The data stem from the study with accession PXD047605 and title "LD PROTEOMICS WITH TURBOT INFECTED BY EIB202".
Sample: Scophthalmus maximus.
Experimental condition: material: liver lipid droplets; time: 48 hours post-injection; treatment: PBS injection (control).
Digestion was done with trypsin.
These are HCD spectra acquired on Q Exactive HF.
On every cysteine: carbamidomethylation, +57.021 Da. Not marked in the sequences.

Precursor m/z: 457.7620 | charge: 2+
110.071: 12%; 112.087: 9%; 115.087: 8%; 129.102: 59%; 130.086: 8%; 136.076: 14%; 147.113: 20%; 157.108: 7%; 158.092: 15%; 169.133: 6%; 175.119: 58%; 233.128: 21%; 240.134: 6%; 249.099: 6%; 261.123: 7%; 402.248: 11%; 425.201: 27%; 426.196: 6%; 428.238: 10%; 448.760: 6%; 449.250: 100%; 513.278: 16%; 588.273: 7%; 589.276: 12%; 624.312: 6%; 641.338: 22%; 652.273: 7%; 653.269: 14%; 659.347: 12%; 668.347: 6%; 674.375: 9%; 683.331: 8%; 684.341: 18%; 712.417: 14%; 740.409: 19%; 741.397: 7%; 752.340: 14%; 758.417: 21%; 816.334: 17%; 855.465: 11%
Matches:
#1 RVQEQVR (near certain)
Modifications: none
Formula: C37H67N15O12
Theoretical neutral mass: 913.5094 Da
Precursor error: +0.1 ppm
Cleavages seen: 5 of 6
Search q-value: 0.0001
Measured neutral mass: 913.509 Da
Order not shown by the fragments: Q3-E4
Marked peaks: 175.119 [y1], 402.248 [y3], 659.347 [y5], 758.417 [y6], 513.278 [b4], 641.338 [b5], 740.409 [b6], 157.108 [y1-H2O], 158.092 [y1-NH3], 741.397 [y6-NH3], 624.312 [b5-NH3], 448.760 [p-H2O^2+], 449.250 [p-NH3^2+], 112.087 [imm(R-NH3)]